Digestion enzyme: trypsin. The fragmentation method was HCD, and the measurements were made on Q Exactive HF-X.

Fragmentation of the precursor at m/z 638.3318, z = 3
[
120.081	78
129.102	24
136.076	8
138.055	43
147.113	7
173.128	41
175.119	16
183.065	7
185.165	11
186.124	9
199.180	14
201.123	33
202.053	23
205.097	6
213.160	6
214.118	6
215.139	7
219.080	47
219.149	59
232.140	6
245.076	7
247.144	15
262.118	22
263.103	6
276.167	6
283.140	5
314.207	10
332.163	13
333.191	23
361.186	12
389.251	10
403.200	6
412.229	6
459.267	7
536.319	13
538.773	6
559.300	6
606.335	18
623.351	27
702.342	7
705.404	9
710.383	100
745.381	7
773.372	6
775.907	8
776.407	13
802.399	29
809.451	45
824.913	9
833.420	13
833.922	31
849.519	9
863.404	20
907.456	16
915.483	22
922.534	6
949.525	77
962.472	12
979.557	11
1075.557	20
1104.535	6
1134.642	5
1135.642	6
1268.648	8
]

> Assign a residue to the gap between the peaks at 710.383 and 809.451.
gap=99.068; residue=valine (V); residue mass=99.068

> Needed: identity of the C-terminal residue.
Arginine (R)

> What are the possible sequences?
  AM[Oxidation]IAK[GG]DSSGLVSSFLTR	99%

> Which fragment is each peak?
y1 175.119
y2 276.167
y3 389.251
y4 536.319
y5 623.351
y6 710.383
y7 809.451
y8 922.534
y9 979.557
y12 1268.648
b2 219.080
b3 332.163
b4 403.200
b10 1104.535
y3-H2O++ 186.124
imm F 120.081
Probable co-eluting peptide: TVLVTNYFYR (2+), giving b2 201.123, b3 314.207, y6 863.404, y7 962.472, y8 1075.557